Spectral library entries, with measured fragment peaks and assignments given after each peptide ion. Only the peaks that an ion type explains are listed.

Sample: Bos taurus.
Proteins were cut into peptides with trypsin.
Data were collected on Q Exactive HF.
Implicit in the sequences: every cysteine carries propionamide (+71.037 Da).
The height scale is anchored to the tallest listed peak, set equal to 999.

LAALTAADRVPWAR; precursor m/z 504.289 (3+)
(157.1333 498) a2
(173.0912 125) internal TA
(175.1190 384) y1
(185.1285 478) b2
(215.1391 99) internal LT
(256.1647 201) b3
(392.7325 210) y6++
(521.2842 158) y9++
(571.8084 468) y10++
(628.3500 288) y5
(663.8662 999) y12++
(699.3827 597) y13++
Est. probability: 99%

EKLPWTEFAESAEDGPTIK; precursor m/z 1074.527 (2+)
(240.1340 246) b2-H2O
(258.1446 318) b2
(284.1391 235) internal PW
(353.2204 184) b3-H2O
(371.2294 999) b3
(515.3210 847) y5
(759.3805 207) y7
(830.4180 244) y8
(866.4335 167) b7-H2O
(880.4095 258) y16-H2O++
(889.4219 361) y16++
(917.4540 409) y9
(1046.4893 432) y10
(1065.5159 220) parent-H2O++
(1117.5267 389) y11
(1264.6019 496) y12
(1393.6208 406) y13
(1494.6819 378) y14
(1777.8275 900) y16
Est. probability: 99%

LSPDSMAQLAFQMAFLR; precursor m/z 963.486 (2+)
(173.1279 202) a2
(175.1190 341) y1
(185.0928 61) internal SP
(201.1234 169) b2
(213.0870 245) internal PD
(242.1508 77) internal QL
(270.1816 94) a3
(280.1665 60) b3-H2O
(282.1094 80) internal SPD-H2O
(288.2041 94) y2
(300.1188 341) internal SPD
(431.1575 129) internal PDSM
(435.2677 205) y3
(502.1956 92) internal PDSMA
(506.3093 137) y4
(630.2548 147) internal PDSMAQ
(637.3465 150) y5
(765.4060 252) y6
(830.3692 75) b8
(854.4190 60) y15-H2O++
(863.4294 218) y15++
(912.4788 600) y7
(983.5117 999) y8
(1096.5980 669) y9
(1207.6245 68) y10-NH3
(1224.6544 514) y10
(1295.6904 622) y11
(1426.7246 170) y12
(1513.7571 161) y13
(1628.7843 64) y14
(1725.8230 61) y15
Est. probability: 99%

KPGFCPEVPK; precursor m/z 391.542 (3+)
(84.0449 159) imm(E-H2O)
(84.0813 494) imm(K-NH3)
(101.1072 86) a1
(102.0561 76) imm(E)
(120.0808 999) imm(F)
(129.1019 771) y1-H2O
(130.0858 136) y1-NH3
(147.1126 498) y1
(226.1549 193) b2
(244.1651 568) y2
(285.1666 307) y5++
(302.1486 147) internal PGF
(326.1687 88) internal PEV
(343.2360 120) y3
(430.2463 325) b4
(569.3267 359) y5
(604.2976 128) b5
Est. probability: 99%